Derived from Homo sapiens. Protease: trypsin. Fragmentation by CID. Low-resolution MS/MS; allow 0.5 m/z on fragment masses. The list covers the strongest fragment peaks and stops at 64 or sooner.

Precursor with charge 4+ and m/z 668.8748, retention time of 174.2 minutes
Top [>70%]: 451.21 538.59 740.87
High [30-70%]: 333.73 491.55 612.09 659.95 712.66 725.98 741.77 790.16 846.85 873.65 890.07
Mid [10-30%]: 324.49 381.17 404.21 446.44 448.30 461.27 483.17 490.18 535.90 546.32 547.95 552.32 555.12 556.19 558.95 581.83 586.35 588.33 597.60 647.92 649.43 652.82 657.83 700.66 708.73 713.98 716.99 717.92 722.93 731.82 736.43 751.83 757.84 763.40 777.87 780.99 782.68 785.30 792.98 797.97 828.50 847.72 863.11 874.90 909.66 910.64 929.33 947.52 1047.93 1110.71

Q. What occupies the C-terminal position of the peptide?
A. K, that is, lysine.

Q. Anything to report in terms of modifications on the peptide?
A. Yes, it has a TMTpro tag on the N-terminus and a TMTpro tag on K18.

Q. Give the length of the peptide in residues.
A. 18 residues long.

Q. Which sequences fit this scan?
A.
1. [+304.2071]-VFQTEAELQEVISDLQSK[+304.2071]: 0.99

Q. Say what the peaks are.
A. 333.73 y3 2+, 404.21 b1, 451.21 y1, 491.55 y6 2+, 538.59 y2, 547.95 y7 2+, 597.60 y8 2+, 649.43 y3-NH3, 725.98 y10 2+, 740.87 b10 2+, 763.40 b4-NH3, 782.68 y11 2+, 790.16 b11 2+, 846.85 y12 2+ or b12 2+, 890.07 b13 2+, 909.66 b5, 910.64 b5 isotope

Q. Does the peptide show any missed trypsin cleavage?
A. Missed sites: 0.